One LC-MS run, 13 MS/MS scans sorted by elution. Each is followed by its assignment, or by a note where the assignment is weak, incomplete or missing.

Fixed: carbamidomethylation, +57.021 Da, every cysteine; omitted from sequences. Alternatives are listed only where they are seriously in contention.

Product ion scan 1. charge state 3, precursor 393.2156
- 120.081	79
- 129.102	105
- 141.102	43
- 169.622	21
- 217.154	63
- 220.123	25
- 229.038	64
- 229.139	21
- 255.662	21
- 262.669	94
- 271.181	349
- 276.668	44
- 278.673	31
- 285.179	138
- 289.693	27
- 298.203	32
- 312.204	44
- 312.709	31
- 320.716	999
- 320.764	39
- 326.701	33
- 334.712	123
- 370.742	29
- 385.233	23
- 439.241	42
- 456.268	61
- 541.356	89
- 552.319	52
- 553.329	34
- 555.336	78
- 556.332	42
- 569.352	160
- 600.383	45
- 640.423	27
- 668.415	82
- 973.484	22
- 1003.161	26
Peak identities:
334.71	b6²⁺
668.42	b6
555.34	b5
456.27	b8²⁺
640.42	a6
Proposed peptide: KRQAAIDKM[+15.9949]T 45%

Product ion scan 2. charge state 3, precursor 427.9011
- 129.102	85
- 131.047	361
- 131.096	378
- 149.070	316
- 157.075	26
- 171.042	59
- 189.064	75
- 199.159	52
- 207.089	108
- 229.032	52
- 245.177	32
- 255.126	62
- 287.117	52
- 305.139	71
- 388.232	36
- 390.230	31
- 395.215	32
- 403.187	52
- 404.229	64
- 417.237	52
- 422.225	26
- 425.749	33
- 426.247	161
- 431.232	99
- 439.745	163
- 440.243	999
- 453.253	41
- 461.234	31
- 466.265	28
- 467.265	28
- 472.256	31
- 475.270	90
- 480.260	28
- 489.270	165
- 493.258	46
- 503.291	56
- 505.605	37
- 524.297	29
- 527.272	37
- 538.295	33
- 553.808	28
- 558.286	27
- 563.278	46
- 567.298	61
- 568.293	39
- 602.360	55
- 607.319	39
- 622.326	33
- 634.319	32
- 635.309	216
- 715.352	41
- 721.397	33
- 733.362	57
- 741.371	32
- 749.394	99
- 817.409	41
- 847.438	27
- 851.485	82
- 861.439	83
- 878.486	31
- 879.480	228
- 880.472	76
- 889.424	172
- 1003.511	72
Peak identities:
439.75	b8²⁺
431.23	b8-NH3²⁺
475.27	b9²⁺
404.23	b7²⁺
568.29	y11-H2O²⁺
622.33	b5
395.22	y8²⁺
878.49	b8
466.27	b9-H2O²⁺
422.23	p-NH3³⁺
Proposed peptide: KNHLEGKAAISN 45%

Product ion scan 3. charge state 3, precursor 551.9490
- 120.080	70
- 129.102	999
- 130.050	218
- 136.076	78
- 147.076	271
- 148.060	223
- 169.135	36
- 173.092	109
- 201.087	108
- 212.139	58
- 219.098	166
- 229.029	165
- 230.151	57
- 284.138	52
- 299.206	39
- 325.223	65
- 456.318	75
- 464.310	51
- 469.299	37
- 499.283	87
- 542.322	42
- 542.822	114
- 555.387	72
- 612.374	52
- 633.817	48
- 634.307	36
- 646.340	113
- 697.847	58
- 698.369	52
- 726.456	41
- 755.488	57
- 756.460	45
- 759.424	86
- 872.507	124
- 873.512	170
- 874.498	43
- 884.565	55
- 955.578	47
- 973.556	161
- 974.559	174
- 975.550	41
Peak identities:
147.08	y1
130.05	y1-NH3
325.22	b3
697.85	b13²⁺
633.82	b11²⁺
Proposed peptide: KPVKPVEDEDEAGLQ 90%
Apparently also in the isolation window: KTLIKVAEAE, charge 2, m/z 551.33; its peaks: y1 148.06, y2 219.10, b2 230.15, b4 456.32, y6 646.34, y7 759.42, y8 872.51, y9 973.56

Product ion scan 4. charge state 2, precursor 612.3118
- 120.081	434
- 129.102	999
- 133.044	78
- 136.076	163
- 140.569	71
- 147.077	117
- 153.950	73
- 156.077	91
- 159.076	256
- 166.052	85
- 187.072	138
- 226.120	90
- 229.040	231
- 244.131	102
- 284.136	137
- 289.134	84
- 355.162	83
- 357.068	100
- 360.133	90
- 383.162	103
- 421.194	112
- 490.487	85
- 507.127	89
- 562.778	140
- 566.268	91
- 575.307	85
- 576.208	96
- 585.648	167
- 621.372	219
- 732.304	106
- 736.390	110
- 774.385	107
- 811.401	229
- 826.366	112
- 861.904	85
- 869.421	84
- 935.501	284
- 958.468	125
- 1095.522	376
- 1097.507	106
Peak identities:
1095.52	y9
935.50	y8
621.37	y5
136.08	imm(Y)
736.39	y6
289.13	b2
133.04	imm(C(cam))
Proposed peptide: KCAQDYLARV 90%

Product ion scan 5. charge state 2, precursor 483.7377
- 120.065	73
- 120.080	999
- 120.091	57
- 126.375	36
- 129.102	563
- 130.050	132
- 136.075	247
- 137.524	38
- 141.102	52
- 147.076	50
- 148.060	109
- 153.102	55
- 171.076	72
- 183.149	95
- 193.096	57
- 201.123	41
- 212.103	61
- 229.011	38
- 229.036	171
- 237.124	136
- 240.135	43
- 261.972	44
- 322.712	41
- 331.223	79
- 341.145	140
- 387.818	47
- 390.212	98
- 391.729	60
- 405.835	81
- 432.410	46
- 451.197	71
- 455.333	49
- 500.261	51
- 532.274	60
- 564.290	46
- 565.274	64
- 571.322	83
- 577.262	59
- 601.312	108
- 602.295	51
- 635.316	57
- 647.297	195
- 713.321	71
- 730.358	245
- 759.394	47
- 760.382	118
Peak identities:
120.08	imm(F)
730.36	b6
341.15	PNE internal
237.12	y2
601.31	b5
390.21	b3
713.32	b6-NH3
577.26	y5
Proposed peptide: KNFPNEFA 50%

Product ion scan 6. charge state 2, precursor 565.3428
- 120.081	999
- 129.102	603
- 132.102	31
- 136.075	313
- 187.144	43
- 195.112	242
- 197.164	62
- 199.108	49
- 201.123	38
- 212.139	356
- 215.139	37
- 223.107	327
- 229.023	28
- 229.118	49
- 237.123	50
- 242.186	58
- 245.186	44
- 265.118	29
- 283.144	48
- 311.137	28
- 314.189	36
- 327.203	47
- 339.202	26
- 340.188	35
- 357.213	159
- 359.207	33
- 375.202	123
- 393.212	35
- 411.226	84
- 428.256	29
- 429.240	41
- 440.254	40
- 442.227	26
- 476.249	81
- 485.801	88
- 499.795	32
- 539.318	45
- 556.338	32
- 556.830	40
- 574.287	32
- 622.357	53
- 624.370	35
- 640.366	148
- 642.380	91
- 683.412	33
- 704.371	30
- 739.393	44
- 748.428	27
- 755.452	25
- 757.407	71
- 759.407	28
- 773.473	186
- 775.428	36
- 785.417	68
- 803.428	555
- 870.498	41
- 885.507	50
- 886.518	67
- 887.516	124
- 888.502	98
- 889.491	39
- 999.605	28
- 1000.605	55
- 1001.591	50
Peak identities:
773.47	y7
357.21	b3
888.50	y8
242.19	b2
885.51	b8
1001.59	y9
245.19	y2
870.50	y8-H2O
556.83	p-NH3²⁺
340.19	b3-NH3
683.41	b6
499.80	b9²⁺
556.34	p-H2O²⁺
132.10	y1
339.20	b3-H2O
Proposed peptide: KLDPTKTTLL 90%

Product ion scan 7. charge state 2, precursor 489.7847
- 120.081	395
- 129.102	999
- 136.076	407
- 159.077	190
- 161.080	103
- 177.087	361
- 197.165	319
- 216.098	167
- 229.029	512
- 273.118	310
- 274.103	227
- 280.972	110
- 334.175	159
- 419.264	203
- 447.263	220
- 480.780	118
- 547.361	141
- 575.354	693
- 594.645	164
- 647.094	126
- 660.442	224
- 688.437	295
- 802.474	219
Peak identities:
575.35	b5
136.08	imm(Y)
177.09	y2
273.12	y3-H2O
688.44	b6
274.10	y3-NH3
660.44	a6
447.26	ILGY internal
802.47	b7
159.08	y2-H2O
216.10	NT internal
334.18	LGY internal
547.36	a5
480.78	p-H2O²⁺
Proposed peptide: KILGYINTG 90%

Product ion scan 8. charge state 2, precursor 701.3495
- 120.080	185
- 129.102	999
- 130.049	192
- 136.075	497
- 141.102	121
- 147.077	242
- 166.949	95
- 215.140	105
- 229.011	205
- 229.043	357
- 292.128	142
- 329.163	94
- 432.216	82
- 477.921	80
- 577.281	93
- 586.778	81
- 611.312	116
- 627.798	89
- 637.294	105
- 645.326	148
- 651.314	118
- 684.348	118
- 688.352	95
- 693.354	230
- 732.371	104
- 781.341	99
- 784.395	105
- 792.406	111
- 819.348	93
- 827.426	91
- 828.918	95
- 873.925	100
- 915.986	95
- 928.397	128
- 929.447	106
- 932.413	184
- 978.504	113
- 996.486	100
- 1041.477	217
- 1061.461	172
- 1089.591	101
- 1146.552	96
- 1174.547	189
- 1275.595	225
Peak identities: -
Proposed peptide: unassigned

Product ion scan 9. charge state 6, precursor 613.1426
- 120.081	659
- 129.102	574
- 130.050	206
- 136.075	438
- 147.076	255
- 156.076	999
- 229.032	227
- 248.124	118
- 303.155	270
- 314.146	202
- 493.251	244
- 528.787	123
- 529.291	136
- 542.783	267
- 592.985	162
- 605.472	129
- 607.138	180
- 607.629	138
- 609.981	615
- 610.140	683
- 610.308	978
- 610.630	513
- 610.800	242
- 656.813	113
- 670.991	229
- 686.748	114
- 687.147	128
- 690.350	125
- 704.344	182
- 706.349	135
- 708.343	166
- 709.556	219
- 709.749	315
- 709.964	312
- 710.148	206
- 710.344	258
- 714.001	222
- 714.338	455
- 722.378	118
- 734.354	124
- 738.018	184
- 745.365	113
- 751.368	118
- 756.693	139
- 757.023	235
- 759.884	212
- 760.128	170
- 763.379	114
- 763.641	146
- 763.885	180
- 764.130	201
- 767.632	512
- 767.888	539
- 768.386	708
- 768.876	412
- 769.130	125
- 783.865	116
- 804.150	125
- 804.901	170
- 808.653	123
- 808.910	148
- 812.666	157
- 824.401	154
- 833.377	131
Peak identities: -
Proposed peptide: unidentified

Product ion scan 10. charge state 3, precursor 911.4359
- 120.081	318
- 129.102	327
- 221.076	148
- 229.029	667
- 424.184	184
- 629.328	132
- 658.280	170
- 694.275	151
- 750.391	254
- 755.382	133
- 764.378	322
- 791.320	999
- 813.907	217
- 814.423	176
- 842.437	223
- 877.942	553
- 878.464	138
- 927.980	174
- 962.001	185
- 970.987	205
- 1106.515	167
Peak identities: -
Proposed peptide: unidentified

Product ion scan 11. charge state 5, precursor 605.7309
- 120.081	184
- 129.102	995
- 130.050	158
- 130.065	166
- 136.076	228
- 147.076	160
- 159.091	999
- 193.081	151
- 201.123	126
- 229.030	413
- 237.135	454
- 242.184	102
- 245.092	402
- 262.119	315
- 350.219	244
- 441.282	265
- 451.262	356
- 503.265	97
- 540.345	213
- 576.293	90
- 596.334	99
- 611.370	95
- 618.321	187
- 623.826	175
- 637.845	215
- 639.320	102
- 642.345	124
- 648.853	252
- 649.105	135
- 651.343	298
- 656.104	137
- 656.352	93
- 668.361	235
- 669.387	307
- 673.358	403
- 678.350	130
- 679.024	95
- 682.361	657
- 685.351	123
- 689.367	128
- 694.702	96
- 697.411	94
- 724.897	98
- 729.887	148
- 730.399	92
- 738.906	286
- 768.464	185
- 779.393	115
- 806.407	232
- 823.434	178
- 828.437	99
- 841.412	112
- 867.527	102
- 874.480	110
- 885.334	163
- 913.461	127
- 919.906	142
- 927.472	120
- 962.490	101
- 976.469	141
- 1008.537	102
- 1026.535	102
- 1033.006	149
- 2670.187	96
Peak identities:
159.09	imm(W)
669.39	b6
441.28	b4
540.35	b5
768.46	b7
193.08	y2
867.53	b8
242.18	b2
828.44	b23³⁺
Proposed peptide: KLQAVEVVITHLAPGTKHETWSGHVISS 90%

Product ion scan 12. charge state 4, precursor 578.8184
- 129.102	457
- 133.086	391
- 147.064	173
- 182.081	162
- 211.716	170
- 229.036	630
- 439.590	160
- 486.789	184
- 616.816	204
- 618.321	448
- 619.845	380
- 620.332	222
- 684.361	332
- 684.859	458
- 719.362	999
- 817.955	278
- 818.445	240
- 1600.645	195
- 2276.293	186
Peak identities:
719.36	y6
684.86	b12²⁺ 13C
618.32	y5
619.85	b11²⁺
684.36	b12²⁺
Proposed peptide: KNSLKDLPDVQELITQVRSE 60%

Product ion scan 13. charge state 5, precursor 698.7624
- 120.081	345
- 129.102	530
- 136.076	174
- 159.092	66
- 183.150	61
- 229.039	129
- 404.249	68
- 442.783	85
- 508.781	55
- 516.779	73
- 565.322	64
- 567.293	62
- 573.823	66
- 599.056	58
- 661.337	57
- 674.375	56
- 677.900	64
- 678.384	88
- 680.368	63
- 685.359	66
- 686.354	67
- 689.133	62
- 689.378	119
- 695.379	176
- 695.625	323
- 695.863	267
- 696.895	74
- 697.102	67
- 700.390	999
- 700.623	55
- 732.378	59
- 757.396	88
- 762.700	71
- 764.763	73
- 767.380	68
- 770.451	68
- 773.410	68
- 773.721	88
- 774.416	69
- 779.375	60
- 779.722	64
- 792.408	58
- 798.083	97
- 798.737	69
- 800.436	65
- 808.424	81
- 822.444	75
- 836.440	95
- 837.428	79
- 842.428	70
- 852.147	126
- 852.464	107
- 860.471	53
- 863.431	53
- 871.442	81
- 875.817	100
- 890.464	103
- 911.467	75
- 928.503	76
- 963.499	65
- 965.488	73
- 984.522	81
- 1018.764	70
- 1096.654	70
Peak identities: -
Proposed peptide: no confident match

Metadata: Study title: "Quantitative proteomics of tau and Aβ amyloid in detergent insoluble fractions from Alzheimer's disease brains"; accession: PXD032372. The sample comes from Homo sapiens. Recorded for this sample: material: frontal cortex; clinical group: Alzheimer's disease. Proteins were cut into peptides with Lys-N. The mass spectrometer used was Orbitrap Eclipse, with HCD as the fragmentation method.